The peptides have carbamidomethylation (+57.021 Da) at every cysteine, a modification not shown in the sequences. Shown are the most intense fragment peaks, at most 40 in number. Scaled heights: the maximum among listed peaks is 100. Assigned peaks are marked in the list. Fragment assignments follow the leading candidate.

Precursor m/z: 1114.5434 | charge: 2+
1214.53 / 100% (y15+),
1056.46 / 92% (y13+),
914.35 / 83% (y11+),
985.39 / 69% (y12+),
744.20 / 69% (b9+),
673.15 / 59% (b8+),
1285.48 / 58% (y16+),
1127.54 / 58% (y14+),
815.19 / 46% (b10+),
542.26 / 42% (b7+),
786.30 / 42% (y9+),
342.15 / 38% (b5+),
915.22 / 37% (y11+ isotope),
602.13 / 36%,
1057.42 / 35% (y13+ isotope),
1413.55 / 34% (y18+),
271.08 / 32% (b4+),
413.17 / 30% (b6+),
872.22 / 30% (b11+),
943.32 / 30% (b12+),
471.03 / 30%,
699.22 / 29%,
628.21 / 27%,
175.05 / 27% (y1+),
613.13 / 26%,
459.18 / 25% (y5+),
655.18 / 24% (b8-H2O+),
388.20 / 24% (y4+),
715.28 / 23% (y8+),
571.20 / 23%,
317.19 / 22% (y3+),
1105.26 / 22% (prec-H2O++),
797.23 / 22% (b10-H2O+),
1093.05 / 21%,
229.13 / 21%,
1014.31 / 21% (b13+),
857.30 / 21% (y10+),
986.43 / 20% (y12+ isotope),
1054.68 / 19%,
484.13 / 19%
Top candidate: AAGAAAEMAAGAASAAAGAANAAAAAAR (99%)
PTMs: none
Molecular formula: C89H150N32O33S
Monoisotopic mass: 2227.0764 Da
Bonds covered: 21 of 27
Observed mass: 2227.072 Da
Order not fixed by the main ion series: A1-A4, N21-A23

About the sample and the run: Species in the dataset: Drosophila melanogaster and Homo sapiens. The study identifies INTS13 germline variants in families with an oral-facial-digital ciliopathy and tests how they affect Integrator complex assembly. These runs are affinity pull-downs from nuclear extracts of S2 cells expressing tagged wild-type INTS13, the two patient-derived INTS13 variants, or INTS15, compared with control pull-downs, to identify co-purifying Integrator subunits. Sample conditions: strain: S2. Digest: trypsin. Acquired on Orbitrap Fusion. Low-resolution MS/MS; allow 0.5 m/z on fragment masses.